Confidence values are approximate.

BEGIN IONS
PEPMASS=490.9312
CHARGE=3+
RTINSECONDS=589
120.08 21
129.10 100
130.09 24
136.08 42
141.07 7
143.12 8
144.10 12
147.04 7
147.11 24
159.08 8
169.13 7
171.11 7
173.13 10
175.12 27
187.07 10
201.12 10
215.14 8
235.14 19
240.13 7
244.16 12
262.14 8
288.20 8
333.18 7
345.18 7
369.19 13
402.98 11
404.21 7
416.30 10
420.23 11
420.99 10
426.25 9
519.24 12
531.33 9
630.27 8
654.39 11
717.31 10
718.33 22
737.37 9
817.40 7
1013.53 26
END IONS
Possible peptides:
1) ISEKPVVAQDAADK	99%
Molecular formula: C63H107N17O23 | Monoisotopic mass: 1469.7726 Da | Precursor error: -0.5 ppm | Intensity explained: 47% | Cleavages seen: 9 of 13 | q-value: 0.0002 | Neutral mass: 1469.772 Da | Residues the ladder does not order: I1-S2, E3-K4, P5-V6, A8-Q9
Peak annotations: {"129.10": "y1-H2O", "130.09": "y1-NH3", "147.11": "y1", "173.13": "a2", "201.12": "b2", "262.14": "y2", "333.18": "y3", "345.18": "SEK internal", "404.21": "y4", "519.24": "y5", "630.27": "y6-NH3", "718.33": "y7", "817.40": "y8", "1013.53": "y10"}

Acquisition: The sample was digested using trypsin. Fragmentation by HCD; spectra measured on Q Exactive HF.